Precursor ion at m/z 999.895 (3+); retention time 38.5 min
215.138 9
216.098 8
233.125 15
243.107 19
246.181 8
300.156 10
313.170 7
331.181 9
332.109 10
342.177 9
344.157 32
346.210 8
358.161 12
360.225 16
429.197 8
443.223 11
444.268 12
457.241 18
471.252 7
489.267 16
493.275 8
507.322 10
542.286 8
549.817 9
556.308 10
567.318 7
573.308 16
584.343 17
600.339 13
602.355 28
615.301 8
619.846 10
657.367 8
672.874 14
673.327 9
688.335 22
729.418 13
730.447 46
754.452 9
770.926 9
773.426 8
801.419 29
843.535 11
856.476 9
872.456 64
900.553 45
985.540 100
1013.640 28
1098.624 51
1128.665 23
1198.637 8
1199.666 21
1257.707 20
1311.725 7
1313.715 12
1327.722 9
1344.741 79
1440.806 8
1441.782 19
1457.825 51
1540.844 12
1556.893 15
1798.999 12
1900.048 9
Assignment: KAMLEDIAILTGGQVISEDLGIKLENVK
Confidence: 99%
Monoisotopic mass: 2996.6468 Da
Share of listed intensity explained: 89%
Bond coverage: 23 of 27
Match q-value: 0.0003
Protein match: Chaperonin GroEL (groEL, A0A0K2G9S5)
Organism: Nitrospira moscoviensis
Order taken from the database: K1-M3, V27-K28
Peak assignments: 215.14 = internal LT, 216.10 = internal TGG, 243.11 = internal GGQ, 246.18 = y2, 300.16 = internal DIA, 313.17 = b3-H2O, 331.18 = b3, 332.11 = internal SED, 342.18 = internal GGQV, 344.16 = internal TGGQ, 358.16 = internal LED, 360.23 = y3, 429.20 = internal EDIA, 444.27 = b4, 471.25 = y4-H2O, 489.27 = y4, 493.28 = b9 2+, 507.32 = y9 2+, 549.82 = b10 2+, 573.31 = b5, 584.34 = y5-H2O, 600.34 = b11 2+, 602.36 = y5, 619.85 = b12-H2O 2+, 657.37 = b13 2+, 672.87 = y12 2+, 688.34 = b6, 729.42 = y13 2+, 730.45 = y6, 770.93 = b15 2+, 773.43 = a7, 801.42 = b7, 843.54 = y7, 872.46 = b8, 900.55 = y8, 985.54 = b9, 1013.64 = y9, 1098.62 = b10, 1128.67 = y10, 1199.67 = b11, 1257.71 = y11, 1313.72 = b13, 1327.72 = y12-NH3, 1344.74 = y12, 1440.81 = y13-NH3, 1441.78 = b14, 1457.83 = y13, 1540.84 = b15, 1556.89 = y14, 1799.00 = y17, 1900.05 = y18

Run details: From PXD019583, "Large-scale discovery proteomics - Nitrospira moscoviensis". Sample: Nitrospira moscoviensis. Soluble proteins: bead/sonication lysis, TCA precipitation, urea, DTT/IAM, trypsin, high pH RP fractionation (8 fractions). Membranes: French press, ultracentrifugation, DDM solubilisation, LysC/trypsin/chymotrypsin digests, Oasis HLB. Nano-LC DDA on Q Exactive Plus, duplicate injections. The proteins underwent trypsin digestion.